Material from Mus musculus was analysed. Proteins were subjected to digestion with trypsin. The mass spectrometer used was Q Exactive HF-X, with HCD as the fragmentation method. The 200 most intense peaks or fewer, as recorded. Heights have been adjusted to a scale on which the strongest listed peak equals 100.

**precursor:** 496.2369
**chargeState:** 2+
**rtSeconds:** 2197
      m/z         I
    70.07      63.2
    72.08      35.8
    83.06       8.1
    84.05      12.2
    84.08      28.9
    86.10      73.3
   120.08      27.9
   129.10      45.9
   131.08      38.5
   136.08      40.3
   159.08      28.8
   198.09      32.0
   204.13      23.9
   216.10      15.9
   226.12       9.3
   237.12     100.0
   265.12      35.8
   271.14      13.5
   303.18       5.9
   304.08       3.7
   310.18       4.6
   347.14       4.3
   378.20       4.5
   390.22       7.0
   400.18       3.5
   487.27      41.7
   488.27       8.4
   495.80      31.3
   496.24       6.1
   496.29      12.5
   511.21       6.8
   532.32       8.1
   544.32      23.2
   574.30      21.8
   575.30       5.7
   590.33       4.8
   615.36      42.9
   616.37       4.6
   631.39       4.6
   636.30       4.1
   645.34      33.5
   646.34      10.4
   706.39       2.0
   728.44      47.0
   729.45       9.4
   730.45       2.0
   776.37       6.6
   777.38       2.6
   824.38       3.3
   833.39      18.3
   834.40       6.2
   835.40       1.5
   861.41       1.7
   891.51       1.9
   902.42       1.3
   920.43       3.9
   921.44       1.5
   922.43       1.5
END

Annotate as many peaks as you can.
  70.07 Imm-P
  84.08 Imm-K-NH3
  129.10 y1-H2O
  131.08 a2
  159.08 b2
  198.09 b3-H2O
  204.13 y2
  216.10 b3
  347.14 b4
  390.22 y3
  487.27 y4
  488.27 y4 M+1
  496.24 precursor²⁺
  574.30 y5
  575.30 y5 M+1
  645.34 y6
  646.34 y6 M+1
  776.37 y7
  777.38 y7 M+1
  833.39 y8
  834.40 y8 M+1
  902.42 y9-H2O
  920.43 y9
  921.44 y9 M+1

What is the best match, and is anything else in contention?
* ASGMASPWGK (99%)
Looks chimeric with: TYLAGQIAR/2 at m/z 496.78, with b2 265.12, b3 378.20, y5 544.32, y6 615.36, y7 728.44, y8 891.51